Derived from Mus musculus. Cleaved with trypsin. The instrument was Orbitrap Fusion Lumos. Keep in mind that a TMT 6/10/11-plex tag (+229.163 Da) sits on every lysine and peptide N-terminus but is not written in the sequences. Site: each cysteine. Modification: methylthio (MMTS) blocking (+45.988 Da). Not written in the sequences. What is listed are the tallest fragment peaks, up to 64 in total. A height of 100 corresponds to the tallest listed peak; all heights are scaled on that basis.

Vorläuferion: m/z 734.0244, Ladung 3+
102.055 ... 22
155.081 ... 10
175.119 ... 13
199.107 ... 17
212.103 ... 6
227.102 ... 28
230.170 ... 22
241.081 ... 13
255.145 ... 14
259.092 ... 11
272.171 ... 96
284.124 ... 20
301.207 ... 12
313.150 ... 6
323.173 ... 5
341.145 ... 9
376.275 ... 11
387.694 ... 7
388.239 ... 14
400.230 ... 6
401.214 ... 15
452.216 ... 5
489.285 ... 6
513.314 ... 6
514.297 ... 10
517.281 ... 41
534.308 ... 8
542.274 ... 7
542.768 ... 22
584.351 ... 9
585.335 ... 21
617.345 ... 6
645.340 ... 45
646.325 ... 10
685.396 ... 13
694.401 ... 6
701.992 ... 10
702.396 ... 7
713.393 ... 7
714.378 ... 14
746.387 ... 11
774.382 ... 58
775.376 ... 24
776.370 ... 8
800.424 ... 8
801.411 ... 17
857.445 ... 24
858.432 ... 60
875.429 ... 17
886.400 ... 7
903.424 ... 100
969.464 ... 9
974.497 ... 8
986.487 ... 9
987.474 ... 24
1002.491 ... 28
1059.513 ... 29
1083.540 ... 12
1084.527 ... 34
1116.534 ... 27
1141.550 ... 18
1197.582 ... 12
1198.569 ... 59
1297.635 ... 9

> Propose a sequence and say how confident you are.
  ASEQEEVGGPEGSEALQ[+0.9840]PR (95%)

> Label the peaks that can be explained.
102.06 = Imm-E | 155.08 = internal GP | 175.12 = y1 | 199.11 = internal PE-CO | 212.10 = internal GGP | 227.10 = internal PE | 230.17 = intact tag | 241.08 = internal EE-H2O | 255.15 = y2-NH3 | 259.09 = internal EE | 272.17 = y2 | 284.12 = internal GPE | 301.21 = b1 | 341.15 = internal GGPE | 388.24 = b2 | 401.21 = y3 | 489.29 = a3 | 514.30 = y4 | 517.28 = b3 | 542.77 = y10++ | 585.34 = y5 | 617.35 = a4 | 645.34 = b4 | 714.38 = y6 | 746.39 = a5 | 774.38 = b5 | 801.41 = y7 | 858.43 = y8 | 875.43 = a6 | 886.40 = b6-NH3 | 903.42 = b6 | 969.46 = y9-H2O | 974.50 = a7 | 987.47 = y9 | 1002.49 = b7 | 1059.51 = b8 | 1084.53 = y10 | 1116.53 = b9 | 1141.55 = y11 | 1198.57 = y12 | 1297.64 = y13

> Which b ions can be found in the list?
b1, b2, b3, b4, b5, b6, b7, b8 and b9.